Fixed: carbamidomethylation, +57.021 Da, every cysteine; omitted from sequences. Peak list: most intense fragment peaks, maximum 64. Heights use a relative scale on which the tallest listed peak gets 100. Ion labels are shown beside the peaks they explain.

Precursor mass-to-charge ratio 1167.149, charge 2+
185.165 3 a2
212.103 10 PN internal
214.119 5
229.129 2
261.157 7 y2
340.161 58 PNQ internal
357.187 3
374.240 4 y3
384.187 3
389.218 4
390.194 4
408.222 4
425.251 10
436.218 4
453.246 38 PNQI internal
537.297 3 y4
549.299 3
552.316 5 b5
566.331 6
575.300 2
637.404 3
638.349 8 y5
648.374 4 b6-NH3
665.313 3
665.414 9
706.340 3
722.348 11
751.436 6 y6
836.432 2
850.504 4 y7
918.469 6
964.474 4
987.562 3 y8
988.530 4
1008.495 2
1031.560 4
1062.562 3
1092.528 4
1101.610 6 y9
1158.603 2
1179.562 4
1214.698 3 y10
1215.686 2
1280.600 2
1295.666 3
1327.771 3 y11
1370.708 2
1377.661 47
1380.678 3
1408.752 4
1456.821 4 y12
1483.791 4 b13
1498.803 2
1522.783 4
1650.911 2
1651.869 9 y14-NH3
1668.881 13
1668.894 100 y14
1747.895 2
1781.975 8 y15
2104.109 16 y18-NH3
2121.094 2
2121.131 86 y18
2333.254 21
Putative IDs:
#1 LVPNQIPDEIINHVITYLNK | 0.99
Modified residues: none
Formula: C107H173N27O31
Matched intensity: 63%
Cleavages seen: 14 of 19
Residues whose order the peaks leave open: L1-V2, P3-Q5, P7-D8, N19-K20

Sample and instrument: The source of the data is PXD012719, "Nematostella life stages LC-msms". Material from Nematostella vectensis was analysed. The proteins underwent trypsin digestion. The peptides were measured on Q Exactive. Processing: isotope clusters collapsed and converted to charge 1; other peaks left as measured.